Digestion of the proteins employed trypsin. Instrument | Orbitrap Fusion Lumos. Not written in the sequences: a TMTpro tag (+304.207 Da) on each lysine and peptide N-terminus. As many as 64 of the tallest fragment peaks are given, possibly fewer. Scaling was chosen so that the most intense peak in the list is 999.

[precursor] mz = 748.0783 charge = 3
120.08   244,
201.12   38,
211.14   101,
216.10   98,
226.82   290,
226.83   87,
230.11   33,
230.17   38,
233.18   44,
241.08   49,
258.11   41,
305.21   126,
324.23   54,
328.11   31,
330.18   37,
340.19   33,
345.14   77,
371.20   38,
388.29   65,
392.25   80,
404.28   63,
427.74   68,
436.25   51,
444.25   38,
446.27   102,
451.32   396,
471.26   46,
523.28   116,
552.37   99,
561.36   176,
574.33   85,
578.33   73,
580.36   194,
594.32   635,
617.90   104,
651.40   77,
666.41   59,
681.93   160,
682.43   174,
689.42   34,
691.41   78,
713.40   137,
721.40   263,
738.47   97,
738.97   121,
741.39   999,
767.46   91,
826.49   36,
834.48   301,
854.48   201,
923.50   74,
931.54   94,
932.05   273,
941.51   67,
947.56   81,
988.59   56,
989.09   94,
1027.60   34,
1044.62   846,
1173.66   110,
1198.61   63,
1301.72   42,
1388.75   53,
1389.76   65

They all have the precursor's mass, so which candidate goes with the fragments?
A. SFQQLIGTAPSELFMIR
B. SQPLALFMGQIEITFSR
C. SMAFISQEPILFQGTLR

C = SMAFISQEPILFQGTLR. b and y ions with a match: 1 for A, 1 for B and 16 for C.

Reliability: near certain
Labelled peaks: 120.08 -> imm F; 201.12 -> internal IS; 211.14 -> internal PI; 216.10 -> internal SQ; 230.11 -> internal QE-28; 258.11 -> internal QE; 305.21 -> whole tag; 324.23 -> internal PIL; 340.19 -> internal EPI; 345.14 -> internal SQE; 392.25 -> b1; 446.27 -> y4; 523.28 -> b2; 574.33 -> y5; 578.33 -> y10-18^2; 594.32 -> b3; 713.40 -> a4; 721.40 -> y6; 741.39 -> b4; 834.48 -> y7; 854.48 -> b5; 923.50 -> b6-18; 941.51 -> b6; 947.56 -> y8; 1027.60 -> y9-17; 1044.62 -> y9; 1173.66 -> y10; 1198.61 -> b8; 1301.72 -> y11; 1388.75 -> y12; 1389.76 -> y12+i